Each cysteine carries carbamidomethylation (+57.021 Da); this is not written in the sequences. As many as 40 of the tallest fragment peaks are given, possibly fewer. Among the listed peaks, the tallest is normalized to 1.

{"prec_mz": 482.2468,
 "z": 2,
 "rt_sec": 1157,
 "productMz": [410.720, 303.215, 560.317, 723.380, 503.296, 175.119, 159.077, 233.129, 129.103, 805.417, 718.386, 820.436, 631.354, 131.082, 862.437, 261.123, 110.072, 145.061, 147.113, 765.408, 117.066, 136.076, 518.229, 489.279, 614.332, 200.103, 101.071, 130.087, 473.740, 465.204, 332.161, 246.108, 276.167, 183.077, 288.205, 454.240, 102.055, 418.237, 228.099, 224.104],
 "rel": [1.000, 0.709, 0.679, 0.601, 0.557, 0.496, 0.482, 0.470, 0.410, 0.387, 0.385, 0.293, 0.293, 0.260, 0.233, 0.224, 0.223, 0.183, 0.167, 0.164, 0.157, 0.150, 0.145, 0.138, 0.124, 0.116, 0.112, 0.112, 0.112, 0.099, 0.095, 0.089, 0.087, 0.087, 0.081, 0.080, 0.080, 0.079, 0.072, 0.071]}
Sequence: TGSSQSQLR
Confidence in the match: 99%
Mods: none; Formula: C37H66N14O16; Calculated mass: 962.4781 Da; Precursor mass error: +1.0 ppm; Intensity explained: 35%; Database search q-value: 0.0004; Observed mass: 962.479 Da; Order not fixed by the main ion series: S6-Q7
Ions assigned:
mz,ion
175.119,y1 +R
288.205,y2 +L
503.296,y4 +SQ
631.354,y5 +Q
718.386,y6 +S
805.417,y7 +S
862.437,y8 +G
159.077,b2 +TG
246.108,b3 +S
614.332,y5-NH3
228.099,b3-H2O
131.082,a2
101.071,imm Q

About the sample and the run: Sampled organism(s): Bombyx mori. Sample conditions: material: whole animal; time: pupa, day 3 post-pupation; stage: pupa. Enzyme used for proteolysis: trypsin. The peptide ions were fragmented by HCD; the mass spectrometer was Orbitrap Exploris 480.